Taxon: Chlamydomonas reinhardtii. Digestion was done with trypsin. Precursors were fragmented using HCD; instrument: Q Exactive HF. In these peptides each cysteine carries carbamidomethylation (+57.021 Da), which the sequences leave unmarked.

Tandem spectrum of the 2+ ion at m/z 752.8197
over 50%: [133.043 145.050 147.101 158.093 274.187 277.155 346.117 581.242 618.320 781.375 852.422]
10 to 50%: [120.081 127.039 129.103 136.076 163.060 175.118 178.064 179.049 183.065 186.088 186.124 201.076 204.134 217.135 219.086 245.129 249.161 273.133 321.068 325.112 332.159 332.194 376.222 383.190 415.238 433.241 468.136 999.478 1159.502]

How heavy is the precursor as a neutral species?
Mass (neutral) 1503.625 Da, computed as (m/z − 1.00728) × 2.

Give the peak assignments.
204.134 = y2; 332.194 = y4; 433.241 = y5; 618.320 = y7; 781.375 = y8; 852.422 = y9; 999.478 = y10; 186.088 = b2; 346.117 = b3; 129.103 = y1-H2O; 186.124 = y2-H2O; 158.093 = a2; 321.068 = internal-CC; 468.136 = internal-CCF; 120.081 = immonium F; 133.043 = immonium C(cam); 136.076 = immonium Y

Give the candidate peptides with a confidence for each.
* NACCFAYGQTGAGK (0.99)

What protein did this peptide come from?
Kinesin motor domain-containing protein (CHLRE_12g546100v5, A0A2K3D6I6), residues 79 to 92.

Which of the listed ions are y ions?
y2, y4, y5, y7, y8, y9 and y10.

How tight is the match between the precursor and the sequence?
Theory gives m/z 752.8190; the error is then +0.9 ppm.